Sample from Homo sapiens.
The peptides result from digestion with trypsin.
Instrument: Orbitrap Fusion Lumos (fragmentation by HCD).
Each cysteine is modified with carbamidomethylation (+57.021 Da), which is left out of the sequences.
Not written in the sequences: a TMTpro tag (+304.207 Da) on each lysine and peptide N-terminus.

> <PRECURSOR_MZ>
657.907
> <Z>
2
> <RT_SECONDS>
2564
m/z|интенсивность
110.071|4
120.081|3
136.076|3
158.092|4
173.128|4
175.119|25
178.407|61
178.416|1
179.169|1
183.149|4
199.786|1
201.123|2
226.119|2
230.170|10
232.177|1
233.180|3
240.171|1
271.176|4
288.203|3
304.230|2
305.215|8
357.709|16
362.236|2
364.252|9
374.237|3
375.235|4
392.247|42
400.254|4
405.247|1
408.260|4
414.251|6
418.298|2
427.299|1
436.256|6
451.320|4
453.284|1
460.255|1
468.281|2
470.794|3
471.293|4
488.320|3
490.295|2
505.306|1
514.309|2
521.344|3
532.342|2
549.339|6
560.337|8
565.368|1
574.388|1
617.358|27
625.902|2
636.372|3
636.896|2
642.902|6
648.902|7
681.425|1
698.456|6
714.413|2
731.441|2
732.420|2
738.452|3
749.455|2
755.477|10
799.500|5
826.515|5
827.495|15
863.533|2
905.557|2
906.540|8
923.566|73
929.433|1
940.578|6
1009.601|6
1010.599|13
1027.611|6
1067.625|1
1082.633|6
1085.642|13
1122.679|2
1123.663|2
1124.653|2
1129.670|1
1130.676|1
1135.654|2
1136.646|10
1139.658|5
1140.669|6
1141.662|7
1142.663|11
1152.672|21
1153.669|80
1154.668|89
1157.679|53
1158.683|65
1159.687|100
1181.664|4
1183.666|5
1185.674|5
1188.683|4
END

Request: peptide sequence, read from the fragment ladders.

Precursor m/z 657.907 at 2+ works out to 1313.799 Da neutral mass.

y-ion ladder, read starting at the C-terminus, from H2O plus a proton (19.018):
y1 175.119: +156.101 = R
y2 288.203: +113.084 = L/I
y3 375.235: +87.032 = S
y4 488.320: +113.085 = L/I
y6 698.456: +210.136 = a gap (could be L/I + P, in either order)
y7 755.477: +57.021 = G
y8 826.515: +71.038 = A
y9 923.566: +97.051 = P
Interval from the last y ion to the full peptide (MH+): 391.24 = S with the terminal +304.21

b series, read from the N-terminus, starting from a proton (1.007):
b1 392.247: +391.240 = S with the terminal +304.21
b3 560.337: +168.090 = a gap (could be A + P, in either order)
b4 617.358: +57.021 = G
b5 714.413: +97.055 = P
b6 827.495: +113.082 = L/I
b7 940.578: +113.083 = L/I
b8 1027.611: +87.033 = S
The whole peptide (MH+ - H2O) lies 269.19 above the last b ion, matching a gap (could be L/I + R, in either order)

The peptide in the match is SPAGPILSIR, at 1313.799 Da by calculation. These steps cannot tell L from I.

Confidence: 99%
Peak annotations: 175.119 is y(1); 288.203 is y(2); 375.235 is y(3); 488.320 is y(4); 698.456 is y(6); 755.477 is y(7); 826.515 is y(8); 923.566 is y(9); 392.247 is b(1); 560.337 is b(3); 617.358 is b(4); 714.413 is b(5); 827.495 is b(6); 940.578 is b(7); 1027.611 is b(8); 158.092 is y(1)-NH3; 271.176 is y(2)-NH3; 681.425 is y(6)-NH3; 738.452 is y(7)-NH3; 405.247 is y(8)-NH3 2+; 905.557 is y(9)-H2O; 906.540 is y(9)-NH3; 453.284 is y(9)-H2O 2+; 471.293 is b(2)-H2O; 1009.601 is b(8)-H2O; 1122.679 is b(9)-H2O; 364.252 is a(1); 532.342 is a(3); 799.500 is a(6); 648.902 is parent-H2O 2+; 226.119 is int. PAG; 436.256 is int. PAGPI; 549.339 is int. PAGPIL; 305.215 is tag ion